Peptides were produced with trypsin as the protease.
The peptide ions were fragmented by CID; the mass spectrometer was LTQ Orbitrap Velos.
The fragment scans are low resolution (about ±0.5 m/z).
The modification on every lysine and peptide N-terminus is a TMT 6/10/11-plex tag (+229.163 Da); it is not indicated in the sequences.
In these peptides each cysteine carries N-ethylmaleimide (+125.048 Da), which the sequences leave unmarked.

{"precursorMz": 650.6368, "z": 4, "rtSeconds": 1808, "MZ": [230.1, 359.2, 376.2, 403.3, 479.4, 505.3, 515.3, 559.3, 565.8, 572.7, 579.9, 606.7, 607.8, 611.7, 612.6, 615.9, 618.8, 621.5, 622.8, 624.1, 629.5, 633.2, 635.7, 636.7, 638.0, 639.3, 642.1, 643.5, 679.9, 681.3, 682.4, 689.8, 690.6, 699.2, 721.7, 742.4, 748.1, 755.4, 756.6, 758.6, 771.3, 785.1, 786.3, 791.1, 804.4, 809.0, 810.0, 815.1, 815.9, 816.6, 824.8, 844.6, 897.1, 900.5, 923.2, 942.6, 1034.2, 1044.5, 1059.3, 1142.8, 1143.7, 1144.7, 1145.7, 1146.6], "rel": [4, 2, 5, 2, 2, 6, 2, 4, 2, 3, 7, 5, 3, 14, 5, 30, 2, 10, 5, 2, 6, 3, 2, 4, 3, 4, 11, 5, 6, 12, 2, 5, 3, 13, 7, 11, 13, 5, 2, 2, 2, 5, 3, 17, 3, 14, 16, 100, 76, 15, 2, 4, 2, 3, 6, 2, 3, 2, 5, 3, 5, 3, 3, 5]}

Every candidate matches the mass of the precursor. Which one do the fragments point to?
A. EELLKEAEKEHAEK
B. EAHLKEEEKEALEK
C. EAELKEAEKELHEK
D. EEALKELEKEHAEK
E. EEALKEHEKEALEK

Answer: C
The b and y ions that match come to 8 for A, 10 for B, 20 for C, 15 for D and 16 for E.

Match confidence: near certain
Marked peaks: y_13³⁺ = 748.1, b_12³⁺ = 699.2, y_11³⁺ = 681.3, y_3 = 642.1, b_13³⁺ or y_13-NH3³⁺ = 742.4, y_6²⁺ = 621.5, b_6²⁺ = 579.9, y_8²⁺ = 721.7, b_8²⁺ = 679.9, b_10²⁺ = 923.2, y_2 = 505.3, y_1 = 376.2, y_4 = 755.4, b_3 = 559.3, b_5²⁺ = 515.3, y_4 isotope = 756.6